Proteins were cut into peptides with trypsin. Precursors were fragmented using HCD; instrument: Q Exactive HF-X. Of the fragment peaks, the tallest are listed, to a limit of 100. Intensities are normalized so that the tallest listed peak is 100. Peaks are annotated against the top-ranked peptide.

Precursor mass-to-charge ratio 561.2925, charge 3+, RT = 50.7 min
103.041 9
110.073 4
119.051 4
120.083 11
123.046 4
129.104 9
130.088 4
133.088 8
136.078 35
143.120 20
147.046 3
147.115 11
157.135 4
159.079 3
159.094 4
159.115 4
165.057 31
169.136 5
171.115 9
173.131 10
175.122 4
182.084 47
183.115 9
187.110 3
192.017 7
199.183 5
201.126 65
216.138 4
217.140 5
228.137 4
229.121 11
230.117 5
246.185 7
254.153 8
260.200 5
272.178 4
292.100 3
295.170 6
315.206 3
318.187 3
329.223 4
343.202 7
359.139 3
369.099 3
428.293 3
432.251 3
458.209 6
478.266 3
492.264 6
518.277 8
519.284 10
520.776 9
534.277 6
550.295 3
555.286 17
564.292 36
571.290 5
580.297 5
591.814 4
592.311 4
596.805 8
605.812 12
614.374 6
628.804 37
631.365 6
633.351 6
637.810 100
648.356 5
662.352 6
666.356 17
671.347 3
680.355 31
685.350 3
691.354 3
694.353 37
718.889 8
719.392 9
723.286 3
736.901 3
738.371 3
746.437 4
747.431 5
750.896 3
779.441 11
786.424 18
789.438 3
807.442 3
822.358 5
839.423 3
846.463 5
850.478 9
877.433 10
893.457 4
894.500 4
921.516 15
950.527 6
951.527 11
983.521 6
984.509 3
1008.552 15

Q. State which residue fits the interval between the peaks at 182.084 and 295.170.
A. The step is 113.086; leucine or isoleucine (L/I) has residue mass 113.084 and matches it.

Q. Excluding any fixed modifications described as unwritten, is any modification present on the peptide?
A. Yes, it has oxidation on M12.

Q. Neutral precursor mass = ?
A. Multiplying (m/z − 1.00728) by 3 gives a neutral mass of 1680.856 Da.

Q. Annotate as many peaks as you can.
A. b12^2+ = 637.81; y1 = 182.08; b12-H2O^2+ = 628.80; b13^2+ = 694.35; b11^2+ = 564.29; Imm-Y = 136.08; Imm-F = 120.08; b10^2+ = 520.78; b4 = 518.28; b5 = 631.37; y2 = 295.17; b9 = 983.52; b9^2+ = 492.26; b8 = 846.46; Imm-H = 110.07; b13-H2O^2+ = 685.35; b14^2+ = 750.90; b7 = 789.44; int GSM(+15.99) = 292.10

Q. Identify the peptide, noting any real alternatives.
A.
#1 DRFVLSAGHGSM(+15.99)LLY - 99%